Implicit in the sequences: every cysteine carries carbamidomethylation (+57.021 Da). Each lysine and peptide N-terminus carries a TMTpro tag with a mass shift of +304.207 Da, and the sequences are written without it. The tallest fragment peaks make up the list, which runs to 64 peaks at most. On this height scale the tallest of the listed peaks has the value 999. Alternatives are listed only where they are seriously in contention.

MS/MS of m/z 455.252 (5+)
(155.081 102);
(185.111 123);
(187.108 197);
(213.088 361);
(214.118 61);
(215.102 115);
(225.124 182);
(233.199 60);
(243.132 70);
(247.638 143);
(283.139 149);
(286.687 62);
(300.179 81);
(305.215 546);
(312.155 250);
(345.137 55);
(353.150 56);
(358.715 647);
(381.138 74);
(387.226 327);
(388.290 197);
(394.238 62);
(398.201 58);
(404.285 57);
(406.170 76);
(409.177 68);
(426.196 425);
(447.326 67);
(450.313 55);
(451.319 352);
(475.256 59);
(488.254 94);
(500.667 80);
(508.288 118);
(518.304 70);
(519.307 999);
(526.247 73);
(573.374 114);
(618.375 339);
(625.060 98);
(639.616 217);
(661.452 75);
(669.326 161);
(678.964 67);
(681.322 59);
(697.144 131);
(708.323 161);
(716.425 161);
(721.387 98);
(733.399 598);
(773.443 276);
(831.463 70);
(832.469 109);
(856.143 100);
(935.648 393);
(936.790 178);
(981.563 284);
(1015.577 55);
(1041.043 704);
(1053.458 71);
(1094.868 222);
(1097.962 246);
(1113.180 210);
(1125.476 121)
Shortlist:
* VDVDVPDVNIEGPD(-18.01)AK | 0.85
PTMs: dehydration on D14 | Calculated mass: 2271.2244 Da | Matched intensity: 45% | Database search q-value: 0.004 | Protein match: Neuroblast differentiation-associated protein AHNAK (AHNAK, Q09666) | Protein's organism: Homo sapiens | Observed mass: 2271.224 Da | Order not shown by the fragments: P6-N9, I10-E11, P13-A15
Assignments: {"451.319": "y(1)", "716.425": "y(4)", "358.715": "y(4)^2", "773.443": "y(5)", "387.226": "y(5)^2", "1015.577": "y(7)", "508.288": "y(7)^2", "404.285": "b(1)", "519.307": "b(2)", "618.375": "b(3)", "733.399": "b(4)", "832.469": "b(5)", "312.155": "int. DVP", "381.138": "int. EGPD(-18.01)", "426.196": "int. PDVN", "305.215": "tag ion"}

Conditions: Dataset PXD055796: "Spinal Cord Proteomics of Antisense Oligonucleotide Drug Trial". Species of origin: Homo sapiens. Sample details: run type: fraction series; material: spinal cord tissue; extract: high-pH reversed-phase peptide fraction; fraction: 57. Peptides were produced with trypsin as the protease. The instrument was Orbitrap Astral, and the fragmentation method was HCD.